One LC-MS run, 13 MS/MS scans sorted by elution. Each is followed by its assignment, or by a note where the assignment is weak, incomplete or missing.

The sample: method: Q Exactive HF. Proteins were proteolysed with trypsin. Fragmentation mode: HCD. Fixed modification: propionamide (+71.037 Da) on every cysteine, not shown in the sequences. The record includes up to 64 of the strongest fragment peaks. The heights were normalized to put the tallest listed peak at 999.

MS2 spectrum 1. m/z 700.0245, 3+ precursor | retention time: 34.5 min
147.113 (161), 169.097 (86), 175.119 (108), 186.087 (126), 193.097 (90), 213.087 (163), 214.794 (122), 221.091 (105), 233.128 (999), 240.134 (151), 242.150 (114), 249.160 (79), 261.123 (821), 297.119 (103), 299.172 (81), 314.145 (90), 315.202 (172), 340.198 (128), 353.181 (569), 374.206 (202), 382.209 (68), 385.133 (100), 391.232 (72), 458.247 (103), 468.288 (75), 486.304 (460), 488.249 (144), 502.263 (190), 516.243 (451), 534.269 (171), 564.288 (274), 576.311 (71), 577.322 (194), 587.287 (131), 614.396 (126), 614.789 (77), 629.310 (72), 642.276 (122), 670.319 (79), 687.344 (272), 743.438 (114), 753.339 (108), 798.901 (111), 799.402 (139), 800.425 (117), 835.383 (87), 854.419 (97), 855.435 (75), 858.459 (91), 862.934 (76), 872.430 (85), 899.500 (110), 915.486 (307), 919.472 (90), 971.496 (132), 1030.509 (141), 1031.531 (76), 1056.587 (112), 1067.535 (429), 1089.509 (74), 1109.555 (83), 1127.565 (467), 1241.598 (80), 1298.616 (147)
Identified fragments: [(147.113, "y1"), (486.304, "y4"), (614.396, "y5"), (743.438, "y6"), (858.459, "y7"), (915.486, "y8"), (458.247, "y8(2+)"), (1030.509, "y9"), (1127.565, "y10"), (564.288, "y10(2+)"), (1241.598, "y11"), (1298.616, "y12"), (798.901, "y15(2+)"), (862.934, "y16(2+)"), (919.472, "y17(2+)"), (261.123, "b2"), (374.206, "b3"), (502.263, "b4"), (687.344, "b6"), (800.425, "b7"), (971.496, "b9"), (468.288, "y4-H2O"), (1109.555, "y10-H2O"), (854.419, "y16-NH3(2+)"), (670.319, "b6-NH3"), (233.128, "a2"), (186.087, "QG internal"), (213.087, "PD internal"), (242.150, "LQ internal"), (299.172, "LQG internal"), (314.145, "QGQ internal"), (340.198, "KPN internal"), (382.209, "IGNP internal"), (385.133, "PDGD internal"), (799.402, "y15(2+)+i")]
Sequence: PYLQGQIGNPDGDEKPNKK
Reliability: 99%
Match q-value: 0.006 | Source protein: fructose-bisphosphate aldolase (PANT1444_LOCUS12377, A0A7S0HSB2) | Order not fixed by the main ion series: P1-Y2, G5-Q6, P16-K18

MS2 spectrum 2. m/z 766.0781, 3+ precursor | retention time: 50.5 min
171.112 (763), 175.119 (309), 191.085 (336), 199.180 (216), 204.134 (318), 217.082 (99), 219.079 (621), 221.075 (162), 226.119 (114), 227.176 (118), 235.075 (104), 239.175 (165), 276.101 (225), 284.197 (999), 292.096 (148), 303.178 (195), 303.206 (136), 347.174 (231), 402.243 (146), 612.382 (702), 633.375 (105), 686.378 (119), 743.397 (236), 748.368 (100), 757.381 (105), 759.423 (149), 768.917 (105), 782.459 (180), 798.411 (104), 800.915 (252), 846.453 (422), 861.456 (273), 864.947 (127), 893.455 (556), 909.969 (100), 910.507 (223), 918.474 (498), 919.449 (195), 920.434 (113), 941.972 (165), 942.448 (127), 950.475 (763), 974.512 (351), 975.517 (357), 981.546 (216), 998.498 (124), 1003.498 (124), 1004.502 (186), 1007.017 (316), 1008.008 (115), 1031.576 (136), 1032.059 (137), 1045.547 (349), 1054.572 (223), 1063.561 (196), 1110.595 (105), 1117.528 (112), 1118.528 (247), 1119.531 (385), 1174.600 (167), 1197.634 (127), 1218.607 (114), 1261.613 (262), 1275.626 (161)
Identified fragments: [(175.119, "y1"), (686.378, "y13(2+)"), (743.397, "y14(2+)"), (800.915, "y15(2+)"), (864.947, "y16(2+)"), (893.455, "y17(2+)"), (950.475, "y18(2+)"), (1007.017, "y19(2+)"), (1063.561, "y20(2+)"), (171.112, "b2"), (284.197, "b3"), (768.917, "y15-CH4SO(2+)"), (861.456, "y17-CH4SO(2+)"), (918.474, "y18-CH4SO(2+)"), (998.498, "y19-NH3(2+)")]
Sequence: AVLLNGQDNGGRPM[Oxidation]KVEIAAAR
Reliability: 85%
Could also be: AVLLNGQDNGGRP[Oxidation]MKVEIAAAR [5%]
The peaks do not settle the modification site.
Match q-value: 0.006 | Source protein: RRM domain-containing protein (PANT1444_LOCUS19668, A0A7S0I2A3) | Termini: one end was not made by the enzyme | Order not fixed by the main ion series: A1-V2, G10-A21

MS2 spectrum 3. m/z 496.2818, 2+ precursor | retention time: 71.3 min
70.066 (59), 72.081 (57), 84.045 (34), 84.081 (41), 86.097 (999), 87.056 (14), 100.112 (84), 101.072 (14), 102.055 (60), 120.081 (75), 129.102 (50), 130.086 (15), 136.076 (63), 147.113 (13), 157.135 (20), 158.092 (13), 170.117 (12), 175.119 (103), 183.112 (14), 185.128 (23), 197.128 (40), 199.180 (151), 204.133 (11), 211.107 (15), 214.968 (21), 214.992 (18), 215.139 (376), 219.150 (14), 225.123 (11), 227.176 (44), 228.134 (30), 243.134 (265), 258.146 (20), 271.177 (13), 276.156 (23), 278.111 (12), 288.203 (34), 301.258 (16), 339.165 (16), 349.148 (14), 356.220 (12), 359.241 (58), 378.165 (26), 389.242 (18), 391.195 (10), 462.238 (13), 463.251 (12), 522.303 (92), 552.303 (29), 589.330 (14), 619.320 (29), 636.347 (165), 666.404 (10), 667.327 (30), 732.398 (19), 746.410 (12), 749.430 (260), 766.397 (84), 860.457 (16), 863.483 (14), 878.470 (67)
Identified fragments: -
Sequence: unidentified

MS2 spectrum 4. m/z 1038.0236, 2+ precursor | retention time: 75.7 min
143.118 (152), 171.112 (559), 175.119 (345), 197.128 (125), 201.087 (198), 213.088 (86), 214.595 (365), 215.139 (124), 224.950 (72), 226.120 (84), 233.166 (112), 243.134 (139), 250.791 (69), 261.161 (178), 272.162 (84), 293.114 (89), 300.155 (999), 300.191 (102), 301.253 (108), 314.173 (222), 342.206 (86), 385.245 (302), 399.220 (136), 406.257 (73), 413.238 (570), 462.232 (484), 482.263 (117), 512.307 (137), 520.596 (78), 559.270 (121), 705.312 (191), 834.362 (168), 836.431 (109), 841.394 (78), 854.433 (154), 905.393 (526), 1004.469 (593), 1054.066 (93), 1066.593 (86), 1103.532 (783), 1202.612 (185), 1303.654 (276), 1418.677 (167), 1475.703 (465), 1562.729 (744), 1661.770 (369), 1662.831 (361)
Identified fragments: [(175.119, "y1"), (462.232, "y4"), (705.312, "y6"), (834.362, "y7"), (905.393, "y8"), (1004.469, "y9"), (1103.532, "y10"), (1202.612, "y11"), (1303.654, "y12"), (1418.677, "y13"), (1475.703, "y14"), (1562.729, "y15"), (1661.770, "y16"), (171.112, "b2"), (300.155, "b3"), (413.238, "b4"), (512.307, "b5"), (854.433, "b9-H2O"), (143.118, "a2"), (272.162, "a3"), (385.245, "a4"), (201.087, "AE internal"), (215.139, "EI-CO internal"), (243.134, "EI internal"), (300.191, "IVS internal"), (314.173, "AEI internal"), (399.220, "VVAE internal")]
Sequence: VAEIVSGDTVVVAEQDGTER picked at isotope +1
Reliability: 99%
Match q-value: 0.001 | Order not fixed by the main ion series: V1-A2, Q15-D16, G17-E19

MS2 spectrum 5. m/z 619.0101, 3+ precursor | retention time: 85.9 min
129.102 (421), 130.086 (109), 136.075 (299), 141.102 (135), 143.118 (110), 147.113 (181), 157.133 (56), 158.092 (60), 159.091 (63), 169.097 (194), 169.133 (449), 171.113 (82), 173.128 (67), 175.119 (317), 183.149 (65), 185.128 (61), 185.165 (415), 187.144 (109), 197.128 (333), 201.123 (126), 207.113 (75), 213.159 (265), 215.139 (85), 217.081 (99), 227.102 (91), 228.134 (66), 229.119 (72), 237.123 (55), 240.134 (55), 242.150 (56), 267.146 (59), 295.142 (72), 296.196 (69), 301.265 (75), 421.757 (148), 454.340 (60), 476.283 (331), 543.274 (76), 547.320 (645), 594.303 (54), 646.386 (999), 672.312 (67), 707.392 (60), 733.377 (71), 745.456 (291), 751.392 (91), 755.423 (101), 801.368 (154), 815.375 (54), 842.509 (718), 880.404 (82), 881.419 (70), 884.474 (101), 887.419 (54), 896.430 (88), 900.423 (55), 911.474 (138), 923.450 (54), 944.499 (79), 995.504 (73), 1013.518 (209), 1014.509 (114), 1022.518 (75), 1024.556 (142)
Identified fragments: -
Sequence: no confident match

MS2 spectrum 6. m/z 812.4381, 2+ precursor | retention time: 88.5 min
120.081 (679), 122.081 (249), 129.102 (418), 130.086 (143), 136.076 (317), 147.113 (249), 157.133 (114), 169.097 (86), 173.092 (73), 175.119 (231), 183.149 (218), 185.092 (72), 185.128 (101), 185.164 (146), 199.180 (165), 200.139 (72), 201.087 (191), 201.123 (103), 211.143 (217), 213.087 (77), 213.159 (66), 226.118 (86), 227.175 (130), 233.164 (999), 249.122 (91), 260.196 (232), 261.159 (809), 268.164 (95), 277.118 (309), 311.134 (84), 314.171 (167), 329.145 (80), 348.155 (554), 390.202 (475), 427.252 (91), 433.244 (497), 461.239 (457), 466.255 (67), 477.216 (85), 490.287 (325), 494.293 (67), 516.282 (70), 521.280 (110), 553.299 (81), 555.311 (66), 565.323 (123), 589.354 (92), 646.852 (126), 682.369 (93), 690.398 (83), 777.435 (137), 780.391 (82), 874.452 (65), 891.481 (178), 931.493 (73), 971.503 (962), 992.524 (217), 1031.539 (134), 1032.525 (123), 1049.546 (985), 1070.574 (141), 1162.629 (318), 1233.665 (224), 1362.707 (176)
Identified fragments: [(147.113, "y1"), (260.196, "y2"), (490.287, "y4"), (589.354, "y5"), (690.398, "y6"), (777.435, "y7"), (891.481, "y8"), (992.524, "y9"), (1049.546, "y10"), (1162.629, "y11"), (1233.665, "y12"), (1362.707, "y13"), (261.159, "b2"), (390.202, "b3"), (461.239, "b4"), (129.102, "y1-H2O"), (130.086, "y1-NH3"), (874.452, "y8-NH3"), (1031.539, "y10-H2O"), (1032.525, "y10-NH3"), (233.164, "a2"), (433.244, "a4"), (157.133, "AL-CO internal"), (173.092, "EA-CO internal"), (185.128, "AL internal"), (201.087, "EA internal"), (201.123, "TV internal"), (249.122, "FE-CO internal"), (277.118, "FE internal"), (314.171, "EAL internal"), (348.155, "FEA internal"), (120.081, "immonium F")]
Sequence: IFEALGTNSTVTELK picked at isotope +1
Reliability: 99%
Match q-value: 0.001 | Source protein: Uncharacterized protein (PANT1444_LOCUS352, A0A7S0DY54) | Order not fixed by the main ion series: I1-F2, T12-E13

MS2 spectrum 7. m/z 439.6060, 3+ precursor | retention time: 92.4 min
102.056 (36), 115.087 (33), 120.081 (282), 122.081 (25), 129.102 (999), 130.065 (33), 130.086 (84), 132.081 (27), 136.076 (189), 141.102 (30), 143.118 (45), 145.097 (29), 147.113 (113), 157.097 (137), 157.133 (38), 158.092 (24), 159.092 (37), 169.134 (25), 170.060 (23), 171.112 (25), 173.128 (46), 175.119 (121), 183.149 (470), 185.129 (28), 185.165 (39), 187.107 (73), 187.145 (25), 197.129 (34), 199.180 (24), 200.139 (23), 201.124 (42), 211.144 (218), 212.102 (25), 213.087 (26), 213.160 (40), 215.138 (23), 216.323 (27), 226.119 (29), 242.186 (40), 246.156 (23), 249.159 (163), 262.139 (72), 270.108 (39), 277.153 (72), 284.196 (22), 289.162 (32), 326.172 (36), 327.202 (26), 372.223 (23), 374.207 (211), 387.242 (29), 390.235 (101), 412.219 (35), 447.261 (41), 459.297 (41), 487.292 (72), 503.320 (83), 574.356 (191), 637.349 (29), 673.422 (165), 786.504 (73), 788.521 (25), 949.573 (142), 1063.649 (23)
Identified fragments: [(147.113, "y1"), (262.139, "y2"), (390.235, "y3"), (503.320, "y4"), (574.356, "y5"), (673.422, "y6"), (786.504, "y7"), (949.573, "y8"), (387.242, "y10(3+)"), (157.097, "b2"), (130.086, "y1-NH3"), (372.223, "y3-H2O"), (187.107, "y3-NH3(2+)"), (129.102, "a2"), (143.118, "VA-CO internal"), (157.133, "AL-CO internal"), (169.134, "VP-CO internal"), (171.112, "VA internal"), (183.149, "PI-CO internal"), (185.129, "AL internal"), (185.165, "IV-CO internal"), (197.129, "VP internal"), (211.144, "PI internal"), (213.160, "IV internal"), (242.186, "LK internal"), (249.159, "IY-CO internal"), (277.153, "IY internal"), (284.196, "IVA internal"), (374.207, "PIY internal"), (447.261, "YIVA internal"), (487.292, "PIYI internal"), (136.076, "immonium Y")]
Sequence: GVPIYIVALKDK picked at isotope +1
Reliability: 99%
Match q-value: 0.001 | Source protein: Ycf80 (ycf80, R9ZTZ5) | Order not fixed by the main ion series: G1-V2, P3-I4

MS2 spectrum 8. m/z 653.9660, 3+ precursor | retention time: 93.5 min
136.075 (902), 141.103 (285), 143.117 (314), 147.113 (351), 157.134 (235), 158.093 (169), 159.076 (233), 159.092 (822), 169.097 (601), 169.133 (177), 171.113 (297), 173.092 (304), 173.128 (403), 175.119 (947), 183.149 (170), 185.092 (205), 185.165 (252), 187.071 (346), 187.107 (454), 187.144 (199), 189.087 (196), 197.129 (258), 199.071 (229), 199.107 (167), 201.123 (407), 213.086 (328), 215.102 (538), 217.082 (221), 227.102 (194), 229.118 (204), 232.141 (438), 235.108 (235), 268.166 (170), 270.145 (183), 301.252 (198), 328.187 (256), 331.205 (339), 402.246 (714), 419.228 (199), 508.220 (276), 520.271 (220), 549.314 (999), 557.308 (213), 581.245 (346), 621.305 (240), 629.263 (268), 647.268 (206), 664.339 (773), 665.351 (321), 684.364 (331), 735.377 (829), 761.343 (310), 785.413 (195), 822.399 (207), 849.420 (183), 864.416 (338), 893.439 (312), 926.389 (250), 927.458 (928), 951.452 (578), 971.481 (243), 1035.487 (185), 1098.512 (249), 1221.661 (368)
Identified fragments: [(175.119, "y1"), (232.141, "y2"), (331.205, "y3"), (402.246, "y4"), (549.314, "y5"), (664.339, "y6"), (735.377, "y7"), (864.416, "y8"), (215.102, "b2"), (158.093, "y1-NH3"), (187.107, "a2")]
Sequence: VDP[Oxidation]GTMETFTEADFAVGR picked at isotope +1
Reliability: 55%
Could also be: VDPGTM[Oxidation]ETFTEADFAVGR picked at isotope +1 [45%]
The peaks do not settle the modification site.
Source protein: EF-hand domain-containing protein 1 (PANT1444_LOCUS19932, A0A6T7TY95)

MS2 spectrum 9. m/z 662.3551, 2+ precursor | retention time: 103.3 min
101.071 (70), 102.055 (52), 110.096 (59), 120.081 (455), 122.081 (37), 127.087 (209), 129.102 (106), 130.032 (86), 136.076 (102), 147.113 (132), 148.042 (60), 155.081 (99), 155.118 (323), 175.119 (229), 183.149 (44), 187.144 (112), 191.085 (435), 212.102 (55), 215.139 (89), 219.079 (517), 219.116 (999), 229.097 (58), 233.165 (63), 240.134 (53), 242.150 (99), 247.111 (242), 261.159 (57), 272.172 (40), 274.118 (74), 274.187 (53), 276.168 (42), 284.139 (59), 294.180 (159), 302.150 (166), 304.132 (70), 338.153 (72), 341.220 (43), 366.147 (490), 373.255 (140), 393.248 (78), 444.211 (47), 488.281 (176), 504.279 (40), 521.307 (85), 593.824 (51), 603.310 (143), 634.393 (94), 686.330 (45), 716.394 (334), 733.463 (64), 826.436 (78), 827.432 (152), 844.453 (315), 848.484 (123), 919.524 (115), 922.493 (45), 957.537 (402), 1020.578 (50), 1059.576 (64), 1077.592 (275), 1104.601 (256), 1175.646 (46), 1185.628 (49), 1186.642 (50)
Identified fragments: [(147.113, "y1"), (294.180, "y2"), (393.248, "y3"), (521.307, "y4"), (634.393, "y5"), (733.463, "y6"), (848.484, "y7"), (919.524, "y8"), (1020.578, "y9"), (1077.592, "y10"), (247.111, "b2"), (304.132, "b3"), (129.102, "y1-H2O"), (276.168, "y2-H2O"), (504.279, "y4-NH3"), (1059.576, "y10-H2O"), (240.134, "b3-CH4SO"), (219.116, "a2"), (341.220, "VLQ internal"), (101.071, "immonium Q"), (120.081, "immonium F")]
Sequence: M[Oxidation]VGTADVLQVFK
Reliability: 99%
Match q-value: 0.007 | Source protein: Translation initiation factor IF-2, chloroplastic (PANT1444_LOCUS15915, A0A7S0F1A9) | Termini: one end was not made by the enzyme | Order not fixed by the main ion series: M1-V2

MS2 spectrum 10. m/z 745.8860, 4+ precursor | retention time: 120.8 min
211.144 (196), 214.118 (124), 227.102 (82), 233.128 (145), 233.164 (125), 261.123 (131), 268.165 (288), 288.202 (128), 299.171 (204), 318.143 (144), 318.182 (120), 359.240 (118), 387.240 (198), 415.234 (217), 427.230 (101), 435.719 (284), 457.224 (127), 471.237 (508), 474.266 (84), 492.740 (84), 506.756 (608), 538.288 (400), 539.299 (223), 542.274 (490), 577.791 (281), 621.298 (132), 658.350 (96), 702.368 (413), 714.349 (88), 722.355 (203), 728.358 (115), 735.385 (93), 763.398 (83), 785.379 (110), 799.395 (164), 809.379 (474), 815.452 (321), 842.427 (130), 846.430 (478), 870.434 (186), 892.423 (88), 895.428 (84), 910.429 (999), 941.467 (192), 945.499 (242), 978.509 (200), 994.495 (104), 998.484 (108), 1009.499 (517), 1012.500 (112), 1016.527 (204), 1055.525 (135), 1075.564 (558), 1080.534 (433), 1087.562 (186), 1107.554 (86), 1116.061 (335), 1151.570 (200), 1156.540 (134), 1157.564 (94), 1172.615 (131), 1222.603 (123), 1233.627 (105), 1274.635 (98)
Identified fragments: [(288.202, "y2"), (539.299, "y4"), (702.368, "y5"), (815.452, "y6"), (978.509, "y7"), (1075.564, "y8"), (538.288, "y8(2+)"), (1233.627, "y10"), (994.495, "y17(2+)"), (1087.562, "y19(2+)"), (1116.061, "y20(2+)"), (1172.615, "y21(2+)"), (1274.635, "y23(2+)"), (318.143, "b3"), (1107.554, "y20-NH3(2+)"), (268.165, "PLG internal"), (318.182, "LGF internal"), (415.234, "PLGF internal")]
Sequence: GYPLGFIGSVERPGSVEGTPYLYNHLR picked at isotope +2
Reliability: 99%
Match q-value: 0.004 | Source protein: Transmembrane 9 superfamily member (PANT1444_LOCUS2193, A0A7S0E094) | Order not fixed by the main ion series: G1-P3, G5-F6, S9-V10, E11-E17, G18-T19, N24-H25, L26-R27

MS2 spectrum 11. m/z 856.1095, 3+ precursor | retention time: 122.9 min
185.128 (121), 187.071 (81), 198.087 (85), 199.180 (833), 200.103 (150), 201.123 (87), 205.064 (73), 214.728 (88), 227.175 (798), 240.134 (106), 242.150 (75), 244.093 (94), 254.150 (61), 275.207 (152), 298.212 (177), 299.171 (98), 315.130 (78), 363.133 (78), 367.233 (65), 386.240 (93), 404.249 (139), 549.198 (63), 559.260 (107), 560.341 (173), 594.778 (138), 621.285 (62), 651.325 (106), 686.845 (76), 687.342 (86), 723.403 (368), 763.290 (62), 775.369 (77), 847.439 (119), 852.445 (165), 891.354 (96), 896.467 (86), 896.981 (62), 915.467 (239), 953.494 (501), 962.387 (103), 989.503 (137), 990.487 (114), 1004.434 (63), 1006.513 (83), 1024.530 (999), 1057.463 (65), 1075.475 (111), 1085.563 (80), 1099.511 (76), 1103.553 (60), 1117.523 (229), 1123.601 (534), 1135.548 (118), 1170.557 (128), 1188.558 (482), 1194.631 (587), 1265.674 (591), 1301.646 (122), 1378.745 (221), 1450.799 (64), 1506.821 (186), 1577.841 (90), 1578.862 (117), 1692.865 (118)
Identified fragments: [(275.207, "y2"), (404.249, "y3"), (560.341, "y5"), (723.403, "y6"), (852.445, "y7"), (953.494, "y8"), (1024.530, "y9"), (1123.601, "y10"), (1194.631, "y11"), (1265.674, "y12"), (1378.745, "y13"), (227.175, "b2"), (298.212, "b3"), (386.240, "y3-H2O"), (1006.513, "y9-H2O"), (367.233, "b4-H2O"), (199.180, "a2"), (185.128, "LA internal"), (187.071, "GE internal"), (242.150, "AAV internal")]
Sequence: LLASGMGEVDAAALAAVATEYGVEKK picked at isotope +2
Reliability: 90%
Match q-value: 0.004 | Source protein: Uncharacterized protein (PANT1444_LOCUS19508, A0A7S0I1W4) | Order not fixed by the main ion series: S4-A13, G22-V23

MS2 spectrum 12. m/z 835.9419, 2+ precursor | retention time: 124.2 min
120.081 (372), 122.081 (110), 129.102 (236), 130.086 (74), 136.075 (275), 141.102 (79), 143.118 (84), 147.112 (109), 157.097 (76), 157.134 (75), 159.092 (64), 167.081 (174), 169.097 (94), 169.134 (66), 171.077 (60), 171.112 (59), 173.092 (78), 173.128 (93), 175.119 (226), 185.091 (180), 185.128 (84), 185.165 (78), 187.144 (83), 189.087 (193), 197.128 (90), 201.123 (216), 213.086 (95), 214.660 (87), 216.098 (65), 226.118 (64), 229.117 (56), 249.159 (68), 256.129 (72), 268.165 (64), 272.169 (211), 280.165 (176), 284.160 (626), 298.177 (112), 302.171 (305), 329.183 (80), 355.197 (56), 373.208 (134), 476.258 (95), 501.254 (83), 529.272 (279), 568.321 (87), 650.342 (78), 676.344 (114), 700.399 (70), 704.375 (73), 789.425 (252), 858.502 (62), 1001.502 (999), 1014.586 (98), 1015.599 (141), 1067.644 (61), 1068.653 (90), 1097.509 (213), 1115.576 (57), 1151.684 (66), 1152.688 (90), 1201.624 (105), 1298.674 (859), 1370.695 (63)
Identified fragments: -
Sequence: not identified

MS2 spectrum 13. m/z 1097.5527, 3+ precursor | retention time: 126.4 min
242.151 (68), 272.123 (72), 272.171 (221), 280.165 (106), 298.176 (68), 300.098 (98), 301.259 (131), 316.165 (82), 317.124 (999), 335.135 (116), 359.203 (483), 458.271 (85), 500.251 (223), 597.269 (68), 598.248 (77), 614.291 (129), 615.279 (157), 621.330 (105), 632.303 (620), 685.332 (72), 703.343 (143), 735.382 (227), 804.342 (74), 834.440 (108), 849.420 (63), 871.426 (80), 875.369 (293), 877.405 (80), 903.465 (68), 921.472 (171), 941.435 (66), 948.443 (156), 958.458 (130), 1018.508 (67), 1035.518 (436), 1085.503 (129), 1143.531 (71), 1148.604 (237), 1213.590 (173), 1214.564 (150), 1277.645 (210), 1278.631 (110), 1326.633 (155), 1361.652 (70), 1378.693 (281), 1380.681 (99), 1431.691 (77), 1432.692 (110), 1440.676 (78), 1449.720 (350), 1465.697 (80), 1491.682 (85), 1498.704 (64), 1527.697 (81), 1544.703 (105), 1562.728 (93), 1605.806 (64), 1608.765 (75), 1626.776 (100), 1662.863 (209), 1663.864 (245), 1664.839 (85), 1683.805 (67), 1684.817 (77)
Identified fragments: [(272.171, "y2"), (359.203, "y3"), (458.271, "y4"), (621.330, "y5"), (735.382, "y6"), (834.440, "y7"), (921.472, "y8"), (1035.518, "y9"), (1148.604, "y10"), (1277.645, "y11"), (1378.693, "y12"), (1449.720, "y13"), (1605.806, "y15"), (1662.863, "y16"), (272.123, "b3"), (804.342, "b7"), (875.369, "b8"), (1085.503, "b10"), (1213.590, "b12"), (1326.633, "b13"), (1440.676, "b14"), (1527.697, "b15"), (1626.776, "b16"), (1683.805, "b17"), (1465.697, "b29(2+)"), (903.465, "y8-H2O"), (1018.508, "y9-NH3"), (1361.652, "y12-NH3"), (1432.692, "y13-NH3"), (1608.765, "b16-H2O"), (242.151, "LGA internal"), (1663.864, "y16+i"), (1684.817, "b17+i")]
Sequence: AAEYMTHAPLGALNSVGGVATEINSVNYVSPR picked at isotope +2
Reliability: 99%
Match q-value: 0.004 | Order not fixed by the main ion series: A1-E3, Y4-H7, P9-L10, G11-A12, G18-V19, P31-R32